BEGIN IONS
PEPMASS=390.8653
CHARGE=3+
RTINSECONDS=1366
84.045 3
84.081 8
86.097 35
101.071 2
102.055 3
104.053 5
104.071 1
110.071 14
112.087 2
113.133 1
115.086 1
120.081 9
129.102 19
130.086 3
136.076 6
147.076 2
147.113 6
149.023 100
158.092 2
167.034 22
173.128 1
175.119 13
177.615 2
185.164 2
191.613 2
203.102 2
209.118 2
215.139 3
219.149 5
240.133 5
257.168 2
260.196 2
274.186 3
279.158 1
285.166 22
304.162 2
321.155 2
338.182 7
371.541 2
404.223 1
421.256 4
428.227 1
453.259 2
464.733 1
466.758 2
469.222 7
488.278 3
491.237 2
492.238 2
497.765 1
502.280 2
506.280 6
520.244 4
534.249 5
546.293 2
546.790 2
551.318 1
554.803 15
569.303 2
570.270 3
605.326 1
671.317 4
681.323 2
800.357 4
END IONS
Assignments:
| m/z | ion |
|---|---|
| 175.119 | y1 |
| 338.182 | y2 |
| 469.222 | y3 |
| 570.270 | y4 |
| 671.317 | y5 |
| 800.357 | y6 |
| 464.733 | y7++ |
| 158.092 | y1-NH3 |
| 321.155 | y2-NH3 |
| 520.244 | y8-H2O++ |
| 215.139 | a2 |
| 84.045 | Imm-E-H2O |
| 84.081 | Imm-K-NH3 |
| 86.097 | Imm-L/I |
| 102.055 | Imm-E |
| 104.053 | Imm-M |
| 112.087 | Imm-R-NH3 |
| 136.076 | Imm-Y |
Peptide call: LEKETTMYR
Confidence: confident, 99%
Molecular formula: C50H83N13O17S; Matched intensity: 28%; Cleavages seen: 7 of 8; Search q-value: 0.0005; Observed mass: 1169.574 Da

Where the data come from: In terms of species, the sample is from Homo sapiens. The study asks which proteins interact with the previously uncharacterised protein CYYR1. HEK293 cells were transfected with GFP-CYYR1 or GFP alone, and lysates were purified on GFP-Trap resin and compared by label-free quantitative proteomics, with five biological replicates per condition. Protease for the digest: trypsin. These are HCD spectra acquired on Q Exactive HF-X.